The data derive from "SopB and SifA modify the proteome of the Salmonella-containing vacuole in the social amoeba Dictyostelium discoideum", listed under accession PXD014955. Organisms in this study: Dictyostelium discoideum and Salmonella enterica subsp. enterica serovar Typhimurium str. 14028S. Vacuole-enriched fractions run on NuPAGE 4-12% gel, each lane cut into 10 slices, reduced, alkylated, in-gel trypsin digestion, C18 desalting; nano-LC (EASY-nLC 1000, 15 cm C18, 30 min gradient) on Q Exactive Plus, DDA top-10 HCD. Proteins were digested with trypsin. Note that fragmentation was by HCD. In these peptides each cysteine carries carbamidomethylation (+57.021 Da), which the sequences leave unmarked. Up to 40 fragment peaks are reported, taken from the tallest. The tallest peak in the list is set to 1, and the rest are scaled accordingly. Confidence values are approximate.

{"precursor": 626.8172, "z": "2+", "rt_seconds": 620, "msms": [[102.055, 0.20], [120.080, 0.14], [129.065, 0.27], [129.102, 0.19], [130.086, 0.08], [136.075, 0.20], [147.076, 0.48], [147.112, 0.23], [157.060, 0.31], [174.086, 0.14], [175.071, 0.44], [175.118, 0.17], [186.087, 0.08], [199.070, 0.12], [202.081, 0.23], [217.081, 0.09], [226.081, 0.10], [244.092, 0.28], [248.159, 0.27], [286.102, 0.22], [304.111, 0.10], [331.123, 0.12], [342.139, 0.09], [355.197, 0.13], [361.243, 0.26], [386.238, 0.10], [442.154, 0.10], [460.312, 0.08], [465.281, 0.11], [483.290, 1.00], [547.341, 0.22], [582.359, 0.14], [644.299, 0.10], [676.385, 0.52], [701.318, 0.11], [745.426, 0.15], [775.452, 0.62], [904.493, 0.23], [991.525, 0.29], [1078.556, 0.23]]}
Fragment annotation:
775.452,y7
676.385,y6
147.076,a2
175.071,b2
157.060,b2-H2O
991.525,y9
244.092,b3-H2O
248.159,y2
361.243,y3
904.493,y8
147.112,y1
1078.556,y10
547.341,y5
286.102,internal-SSE-H2O
102.055,E immonium
129.102,y1-H2O
331.123,b4-H2O
199.070,internal-SE-H2O
304.111,internal-SSE
217.081,internal-SE
130.086,y1-NH3
460.312,y4
Likeliest peptide: SSSSEVESVLTK 0.99
PTMs: none; Share of listed intensity explained: 62%; Protein: 5-methyltetrahydropteroyltriglutamate--homocysteine methyltransferase (metE, Q54X49); Position in protein: 312-323; Organism: Dictyostelium discoideum; Stretches of unproven order: none